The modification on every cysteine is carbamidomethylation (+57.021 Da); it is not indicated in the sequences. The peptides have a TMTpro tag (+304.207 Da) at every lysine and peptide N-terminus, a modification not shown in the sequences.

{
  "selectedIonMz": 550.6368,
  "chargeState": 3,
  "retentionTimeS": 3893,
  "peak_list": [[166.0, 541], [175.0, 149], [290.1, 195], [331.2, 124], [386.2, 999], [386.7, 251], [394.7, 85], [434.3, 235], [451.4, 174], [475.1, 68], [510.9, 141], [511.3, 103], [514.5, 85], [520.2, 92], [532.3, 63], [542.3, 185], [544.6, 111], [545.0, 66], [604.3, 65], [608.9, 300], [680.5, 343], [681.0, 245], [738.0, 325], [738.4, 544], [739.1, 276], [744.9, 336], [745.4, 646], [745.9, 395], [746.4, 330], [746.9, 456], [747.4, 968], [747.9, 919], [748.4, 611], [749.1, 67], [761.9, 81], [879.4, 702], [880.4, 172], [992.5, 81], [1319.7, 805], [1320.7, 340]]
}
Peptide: ELGCDLVLDRR
Est. probability: 99%
Other candidates: none found
Molecular formula: C63[13C]7H121N19[15N]2O22S | Theoretical neutral mass: 1648.8891 Da | Precursor error: -0.3 ppm | Bond coverage: 6 of 10 | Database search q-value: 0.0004 | Protein: Putative oxidoreductase (KY5_0788c, A0A291Q2T8) | Position in protein: 175-185 | Taxon: Streptomyces formicae | Precursor neutral mass: 1648.889 Da | Order not shown by the fragments: L2-G3, C4-D5, V7-D9
Ions assigned: y1 (175.0), y2 (331.2), y2^2 (166.0), y6^2 (386.2), y10^2 (608.9), b1 (434.3), b3 (604.3), b5 (879.4), b6 (992.5), b9 (1319.7), b10^2 (738.4), y4-NH3 (542.3), prec-H2O^3 (545.0), b5 13C (880.4), b9 13C (1320.7)

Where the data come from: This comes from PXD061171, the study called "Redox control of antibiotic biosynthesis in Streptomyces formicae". Derived from Streptomyces formicae. Experimental condition: material: whole-cell biomass; medium: SFM agar; time: 5 days growth. Proteolysis: trypsin. Fragmentation: CID; instrument: Orbitrap Eclipse. Low-resolution MS/MS; allow 0.5 m/z on fragment masses.